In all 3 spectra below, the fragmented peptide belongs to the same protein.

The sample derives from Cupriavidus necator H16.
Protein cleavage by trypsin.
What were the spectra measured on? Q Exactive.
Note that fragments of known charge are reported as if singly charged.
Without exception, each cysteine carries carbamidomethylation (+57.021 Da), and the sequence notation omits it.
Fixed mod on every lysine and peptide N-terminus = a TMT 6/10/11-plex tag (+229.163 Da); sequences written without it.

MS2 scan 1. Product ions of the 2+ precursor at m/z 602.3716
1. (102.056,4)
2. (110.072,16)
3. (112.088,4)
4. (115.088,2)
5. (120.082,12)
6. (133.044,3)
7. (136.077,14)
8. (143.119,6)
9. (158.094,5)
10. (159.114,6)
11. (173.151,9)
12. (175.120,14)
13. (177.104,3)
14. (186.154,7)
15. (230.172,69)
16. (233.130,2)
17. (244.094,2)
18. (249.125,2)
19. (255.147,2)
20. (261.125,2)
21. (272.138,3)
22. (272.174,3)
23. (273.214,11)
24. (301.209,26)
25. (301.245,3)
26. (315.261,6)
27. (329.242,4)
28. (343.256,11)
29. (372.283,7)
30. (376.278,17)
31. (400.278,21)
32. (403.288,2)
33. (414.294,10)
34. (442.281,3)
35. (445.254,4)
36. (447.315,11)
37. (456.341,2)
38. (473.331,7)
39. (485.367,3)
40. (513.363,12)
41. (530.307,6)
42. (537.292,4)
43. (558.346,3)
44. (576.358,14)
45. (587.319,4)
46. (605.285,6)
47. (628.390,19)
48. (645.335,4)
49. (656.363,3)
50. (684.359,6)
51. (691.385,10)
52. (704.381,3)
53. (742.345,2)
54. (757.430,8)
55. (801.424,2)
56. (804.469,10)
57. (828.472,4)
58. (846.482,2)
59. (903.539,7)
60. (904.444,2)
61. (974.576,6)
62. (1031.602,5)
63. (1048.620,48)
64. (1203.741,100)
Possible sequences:
* AVIDEAK | 99%
Peak annotations:
376.278  y1
447.315  y2
576.358  y3
691.385  y4
804.469  y5
903.539  y6
301.209  b1
400.278  b2
513.363  b3
628.390  b4
757.430  b5
828.472  b6
558.346  y3-H2O
273.214  a1
372.283  a2
485.367  a3
1203.741  prec
102.056  imm(E)
230.172  intact tag

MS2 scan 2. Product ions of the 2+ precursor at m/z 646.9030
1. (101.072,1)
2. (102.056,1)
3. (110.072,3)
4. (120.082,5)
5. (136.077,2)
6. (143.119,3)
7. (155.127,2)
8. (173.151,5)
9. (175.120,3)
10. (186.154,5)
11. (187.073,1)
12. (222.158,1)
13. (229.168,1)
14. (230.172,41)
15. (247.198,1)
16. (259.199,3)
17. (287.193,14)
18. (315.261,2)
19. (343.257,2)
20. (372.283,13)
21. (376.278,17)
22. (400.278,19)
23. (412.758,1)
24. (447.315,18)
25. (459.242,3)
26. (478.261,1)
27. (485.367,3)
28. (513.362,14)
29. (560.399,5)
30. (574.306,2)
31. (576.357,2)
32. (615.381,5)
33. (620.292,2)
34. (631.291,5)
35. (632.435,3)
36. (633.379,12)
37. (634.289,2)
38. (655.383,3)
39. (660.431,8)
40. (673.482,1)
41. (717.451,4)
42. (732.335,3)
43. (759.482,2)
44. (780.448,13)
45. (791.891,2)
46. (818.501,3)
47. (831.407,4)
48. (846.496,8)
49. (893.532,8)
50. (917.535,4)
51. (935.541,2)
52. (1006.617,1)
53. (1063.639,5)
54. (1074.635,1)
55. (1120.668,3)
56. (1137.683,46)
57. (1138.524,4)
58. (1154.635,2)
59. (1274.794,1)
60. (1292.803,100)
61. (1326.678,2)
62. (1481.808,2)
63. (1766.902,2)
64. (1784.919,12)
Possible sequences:
* GILFGEAK | 99%
Peak annotations:
376.278  y1
447.315  y2
576.357  y3
633.379  y4
780.448  y5
893.532  y6
1006.617  y7
287.193  b1
400.278  b2
513.362  b3
660.431  b4
717.451  b5
846.496  b6
917.535  b7
259.199  a1
372.283  a2
485.367  a3
632.435  a4
818.501  a6
1292.803  prec
102.056  imm(E)
120.082  imm(F)
230.172  intact tag

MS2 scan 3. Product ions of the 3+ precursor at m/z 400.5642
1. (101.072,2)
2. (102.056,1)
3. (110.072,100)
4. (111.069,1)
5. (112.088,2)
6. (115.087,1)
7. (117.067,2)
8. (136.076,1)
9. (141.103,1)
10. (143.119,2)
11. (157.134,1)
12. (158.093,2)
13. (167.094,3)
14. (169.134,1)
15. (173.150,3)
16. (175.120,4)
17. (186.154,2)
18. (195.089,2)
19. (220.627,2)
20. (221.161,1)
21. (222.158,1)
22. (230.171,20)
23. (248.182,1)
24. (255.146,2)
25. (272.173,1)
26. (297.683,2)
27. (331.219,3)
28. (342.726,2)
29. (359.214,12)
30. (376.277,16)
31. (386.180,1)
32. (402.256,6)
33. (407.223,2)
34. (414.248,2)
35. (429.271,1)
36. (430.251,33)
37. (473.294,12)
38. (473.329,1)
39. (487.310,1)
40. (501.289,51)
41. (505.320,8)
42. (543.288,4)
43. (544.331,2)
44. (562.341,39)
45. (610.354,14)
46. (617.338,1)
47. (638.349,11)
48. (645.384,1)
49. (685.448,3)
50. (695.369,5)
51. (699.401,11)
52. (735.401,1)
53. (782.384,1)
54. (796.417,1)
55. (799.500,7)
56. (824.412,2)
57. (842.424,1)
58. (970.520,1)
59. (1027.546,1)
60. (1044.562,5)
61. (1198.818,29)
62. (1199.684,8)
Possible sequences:
* EAAHGEK | 99%
Peak annotations:
376.277  y1
505.320  y2
562.341  y3
699.401  y4
359.214  b1
430.251  b2
501.289  b3
638.349  b4
695.369  b5
824.412  b6
487.310  y2-H2O
544.331  y3-H2O
331.219  a1
402.256  a2
473.294  a3
610.354  a4
796.417  a6
1199.684  prec
167.094  internal HG-CO
195.089  internal HG
102.056  imm(E)
110.072  imm(H)
230.171  intact tag

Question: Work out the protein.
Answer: Dihydrolipoyl dehydrogenase (pdhL, Q0KBV8).

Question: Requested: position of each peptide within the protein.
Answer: AVIDEAK (175-181), GILFGEAK (187-194), EAAHGEK (455-461).

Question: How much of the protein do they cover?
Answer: The peptides cover 22 of the 594 residues, i.e. 4%.